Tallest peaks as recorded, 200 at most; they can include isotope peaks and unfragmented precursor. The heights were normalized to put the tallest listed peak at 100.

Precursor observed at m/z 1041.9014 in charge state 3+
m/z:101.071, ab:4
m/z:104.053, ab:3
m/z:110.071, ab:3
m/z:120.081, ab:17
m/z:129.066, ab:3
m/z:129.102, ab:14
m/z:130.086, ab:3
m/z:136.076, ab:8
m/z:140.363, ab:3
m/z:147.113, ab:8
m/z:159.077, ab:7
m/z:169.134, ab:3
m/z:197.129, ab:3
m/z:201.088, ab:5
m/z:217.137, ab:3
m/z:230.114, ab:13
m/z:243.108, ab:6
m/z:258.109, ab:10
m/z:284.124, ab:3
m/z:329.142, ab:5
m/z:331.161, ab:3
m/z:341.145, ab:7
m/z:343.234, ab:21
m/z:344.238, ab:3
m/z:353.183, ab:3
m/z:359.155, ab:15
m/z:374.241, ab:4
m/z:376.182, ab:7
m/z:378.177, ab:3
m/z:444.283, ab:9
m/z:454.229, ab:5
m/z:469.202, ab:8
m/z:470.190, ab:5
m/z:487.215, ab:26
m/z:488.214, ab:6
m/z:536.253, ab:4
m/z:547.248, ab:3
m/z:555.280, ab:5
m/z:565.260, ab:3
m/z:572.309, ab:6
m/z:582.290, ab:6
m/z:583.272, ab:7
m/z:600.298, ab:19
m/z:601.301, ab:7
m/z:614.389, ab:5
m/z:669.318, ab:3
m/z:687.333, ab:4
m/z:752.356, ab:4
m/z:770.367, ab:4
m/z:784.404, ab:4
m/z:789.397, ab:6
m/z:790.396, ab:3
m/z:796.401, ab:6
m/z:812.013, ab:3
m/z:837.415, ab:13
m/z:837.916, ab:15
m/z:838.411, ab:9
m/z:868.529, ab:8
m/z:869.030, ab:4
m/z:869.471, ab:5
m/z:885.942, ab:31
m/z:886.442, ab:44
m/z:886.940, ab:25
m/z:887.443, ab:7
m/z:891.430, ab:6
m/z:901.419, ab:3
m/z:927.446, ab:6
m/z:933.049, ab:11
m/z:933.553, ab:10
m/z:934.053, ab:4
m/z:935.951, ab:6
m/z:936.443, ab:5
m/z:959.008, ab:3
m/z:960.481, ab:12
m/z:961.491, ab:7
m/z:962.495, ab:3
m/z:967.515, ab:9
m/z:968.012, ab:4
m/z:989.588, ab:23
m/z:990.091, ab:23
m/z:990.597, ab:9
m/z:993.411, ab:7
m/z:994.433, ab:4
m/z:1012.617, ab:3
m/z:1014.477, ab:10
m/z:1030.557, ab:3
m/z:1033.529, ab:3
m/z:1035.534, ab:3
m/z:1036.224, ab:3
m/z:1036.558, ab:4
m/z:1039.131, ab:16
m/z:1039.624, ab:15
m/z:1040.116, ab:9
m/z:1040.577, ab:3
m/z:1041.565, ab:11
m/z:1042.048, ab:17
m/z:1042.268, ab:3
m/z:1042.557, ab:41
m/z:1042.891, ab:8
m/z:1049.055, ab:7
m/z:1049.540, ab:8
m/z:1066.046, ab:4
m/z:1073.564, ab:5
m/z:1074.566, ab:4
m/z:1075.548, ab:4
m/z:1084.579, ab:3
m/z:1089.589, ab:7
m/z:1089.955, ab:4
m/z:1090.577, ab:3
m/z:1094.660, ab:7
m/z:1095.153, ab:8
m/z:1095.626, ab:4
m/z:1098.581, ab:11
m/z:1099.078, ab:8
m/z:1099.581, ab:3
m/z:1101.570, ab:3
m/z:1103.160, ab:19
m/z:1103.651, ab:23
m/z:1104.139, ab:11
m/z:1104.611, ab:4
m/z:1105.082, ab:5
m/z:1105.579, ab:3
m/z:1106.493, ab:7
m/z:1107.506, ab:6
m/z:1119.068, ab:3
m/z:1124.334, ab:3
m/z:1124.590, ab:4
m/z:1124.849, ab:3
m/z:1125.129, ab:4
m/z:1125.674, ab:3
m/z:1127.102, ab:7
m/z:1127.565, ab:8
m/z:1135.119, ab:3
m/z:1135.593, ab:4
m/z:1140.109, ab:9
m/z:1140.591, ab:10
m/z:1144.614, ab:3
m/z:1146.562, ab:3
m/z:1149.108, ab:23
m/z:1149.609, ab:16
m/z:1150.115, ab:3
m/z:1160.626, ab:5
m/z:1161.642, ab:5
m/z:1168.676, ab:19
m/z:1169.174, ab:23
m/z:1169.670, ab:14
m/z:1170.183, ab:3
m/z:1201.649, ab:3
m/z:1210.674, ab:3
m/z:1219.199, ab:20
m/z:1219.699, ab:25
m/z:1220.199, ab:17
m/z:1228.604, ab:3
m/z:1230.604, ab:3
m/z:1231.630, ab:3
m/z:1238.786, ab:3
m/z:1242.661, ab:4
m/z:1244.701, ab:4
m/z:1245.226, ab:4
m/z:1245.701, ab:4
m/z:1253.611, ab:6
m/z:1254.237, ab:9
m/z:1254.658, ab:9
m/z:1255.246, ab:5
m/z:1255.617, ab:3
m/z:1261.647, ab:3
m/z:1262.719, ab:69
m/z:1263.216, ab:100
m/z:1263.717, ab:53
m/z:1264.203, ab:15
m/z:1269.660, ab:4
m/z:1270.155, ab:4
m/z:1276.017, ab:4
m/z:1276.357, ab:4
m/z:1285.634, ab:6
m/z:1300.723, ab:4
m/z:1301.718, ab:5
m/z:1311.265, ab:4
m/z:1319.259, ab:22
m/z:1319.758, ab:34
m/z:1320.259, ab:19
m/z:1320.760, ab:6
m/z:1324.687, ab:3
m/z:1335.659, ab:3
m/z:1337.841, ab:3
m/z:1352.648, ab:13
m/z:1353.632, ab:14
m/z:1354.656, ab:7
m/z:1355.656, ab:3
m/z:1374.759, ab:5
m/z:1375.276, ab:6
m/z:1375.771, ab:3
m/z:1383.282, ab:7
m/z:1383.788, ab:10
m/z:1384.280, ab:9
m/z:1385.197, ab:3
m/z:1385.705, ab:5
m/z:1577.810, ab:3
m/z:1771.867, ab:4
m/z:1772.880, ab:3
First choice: TGAEQISTMQVLENGQVVLIRLEGITPVK (probable)
Modified residues: none; Formula: C136H235N37O44S; Theoretical neutral mass: 3122.7009 Da; Precursor error: -5.9 ppm; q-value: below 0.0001; From protein: Uncharacterized protein (Amuc_1599, B2ULN2); Location: 374-402; Observed mass: 3122.682 Da
Matched peaks: 1263.22 (y23++ 13C) | 1262.72 (y23++) | 1263.72 (y23++ 13C2) | 1319.76 (y24++ 13C) | 487.22 (b5+) | 1219.70 (y22++ 13C) | 989.59 (y18++) | 990.09 (y18++ 13C) | 1169.17 (y21++ 13C) | 1319.26 (y24++) | 343.23 (y3+) | 1219.20 (y22++) | 1320.26 (y24++ 13C2) | 600.30 (b6+) | 1168.68 (y21++) | 1103.16 (y20++) | 1220.20 (y22++ 13C2) | 1039.13 (y19++) | 1039.62 (y19++ 13C) | 359.16 (b4+) | 1169.67 (y21++ 13C2) | 129.10 (y1-H2O+) | 230.11 (b3+) | 933.05 (y17++) | 933.55 (y17++ 13C) | 258.11 (int(EQ)) | 1383.79 (y25++ 13C) | 444.28 (y4+) | 990.60 (y18++ 13C2) | 1384.28 (y25++ 13C2) | 469.20 (b5-H2O+) | 868.53 (y16++) | 147.11 (y1+) | 159.08 (b2+) | 583.27 (b6-NH3+) | 341.15 (b4-H2O+) | 601.30 (b6+ 13C) | 1383.28 (y25++) | 572.31 (a6+) | 488.21 (b5+ 13C) | 1320.76 (y24++ 13C3) | 582.29 (b6-H2O+) | 201.09 (int(AE)) | 614.39 (y6+) | 470.19 (b5-NH3+) | 1374.76 (y25-NH3++) | 101.07 (imm. Q) | 934.05 (y17++ 13C2) | 869.03 (y16++ 13C) | 770.37 (b8-H2O+) | 687.33 (b7+) | 1036.56 (precursor-NH3+++ 13C) | 901.42 (b9-H2O+) | 1036.22 (precursor-NH3+++) | 104.05 (imm. M) | 129.07 (int(GA)) | 1146.56 (b11+) | 130.09 (y1-NH3+) | 1238.79 (y11+) | 1337.84 (y12+) | 669.32 (b7-H2O+) | 1012.62 (y9+) | 197.13 (int(PV)) | 1210.67 (y22-NH3++) | 331.16 (a4+) | 169.13 (int(PV-CO)) | 344.24 (y3+ 13C)

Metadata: Sampled organism(s): Akkermansia muciniphila ATCC BAA-835. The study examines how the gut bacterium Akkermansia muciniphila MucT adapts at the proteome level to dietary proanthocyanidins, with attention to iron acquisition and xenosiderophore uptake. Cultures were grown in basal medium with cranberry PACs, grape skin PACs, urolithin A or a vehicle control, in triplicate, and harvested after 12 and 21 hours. Digestion enzyme: trypsin. Instrument used: Orbitrap Exploris 480. Fragmentation used: HCD.